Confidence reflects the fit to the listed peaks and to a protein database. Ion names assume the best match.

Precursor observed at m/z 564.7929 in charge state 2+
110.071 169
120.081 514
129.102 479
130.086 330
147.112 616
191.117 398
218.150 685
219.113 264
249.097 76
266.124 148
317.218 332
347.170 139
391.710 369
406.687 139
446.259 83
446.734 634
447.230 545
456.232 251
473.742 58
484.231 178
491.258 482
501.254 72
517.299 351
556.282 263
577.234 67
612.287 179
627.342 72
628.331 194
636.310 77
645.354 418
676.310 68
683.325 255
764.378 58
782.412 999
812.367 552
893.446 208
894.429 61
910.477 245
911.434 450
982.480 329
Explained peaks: {"147.11": "y1", "218.15": "y2", "317.22": "y3", "446.26": "y4", "517.30": "y5", "645.35": "y6", "782.41": "y7", "391.71": "y7^2+", "910.48": "y8", "491.26": "y9^2+", "219.11": "b2", "347.17": "b3", "484.23": "b4", "612.29": "b5", "683.33": "b6", "812.37": "b7", "406.69": "b7^2+", "911.43": "b8", "982.48": "b9", "129.10": "y1-H2O", "130.09": "y1-NH3", "627.34": "y6-H2O", "628.33": "y6-NH3", "893.45": "y8-NH3", "446.73": "y8-H2O^2+", "447.23": "y8-NH3^2+", "191.12": "a2", "456.23": "a4", "556.28": "precursor-NH3^2+", "266.12": "int. QH", "110.07": "imm(H)", "120.08": "imm(F)"}
Candidate: FAQHQAEVAK
Probability: 99%
Also possible: none found
Modified residues: none; Chemical formula: C50H77N15O15; Error: -1.0 ppm; Matched intensity: 95%; Bonds covered: 9 of 9; From protein: Chloride channel CLIC-like protein 1 (CLCC1, Q96S66); Location: 237-246; Observed mass: 1127.571 Da; Order not fixed by the main ion series: none

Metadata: Species of origin: Homo sapiens. Fragmentation method: HCD.